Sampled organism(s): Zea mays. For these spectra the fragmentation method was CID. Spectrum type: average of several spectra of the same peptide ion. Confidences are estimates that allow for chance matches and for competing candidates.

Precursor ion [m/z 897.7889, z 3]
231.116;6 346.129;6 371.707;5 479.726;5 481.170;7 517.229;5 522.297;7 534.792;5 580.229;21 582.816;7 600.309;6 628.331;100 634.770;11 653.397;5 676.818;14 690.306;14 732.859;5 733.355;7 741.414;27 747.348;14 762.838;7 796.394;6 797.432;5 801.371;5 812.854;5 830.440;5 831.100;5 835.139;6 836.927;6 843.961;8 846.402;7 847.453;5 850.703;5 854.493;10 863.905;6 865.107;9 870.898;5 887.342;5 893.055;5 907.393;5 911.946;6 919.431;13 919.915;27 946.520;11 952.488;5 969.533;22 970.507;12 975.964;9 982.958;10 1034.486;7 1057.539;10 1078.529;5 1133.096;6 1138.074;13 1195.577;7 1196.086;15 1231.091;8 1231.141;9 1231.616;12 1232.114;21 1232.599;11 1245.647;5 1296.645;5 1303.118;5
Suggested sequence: VMADYGYSIEHILMVDIIPDAAVR
Match confidence: 0.99
Monoisotopic mass: 2690.3448 Da | Explained intensity: 48%
Peak assignments:
mz,ion
628.331,y6
741.414,y7
854.493,y8
969.533,y9
534.792,y10^2
600.309,y11^2
946.520,y17^2
1138.074,y20^2
1195.577,y21^2
1231.141,y22^2
1296.645,y23^2
231.116,b2
580.229,b5
887.342,b8
690.306,b12^2
919.431,b16^2
975.964,b17^2
952.488,y9-17
481.170,int. MADY
1196.086,y21^2 M+1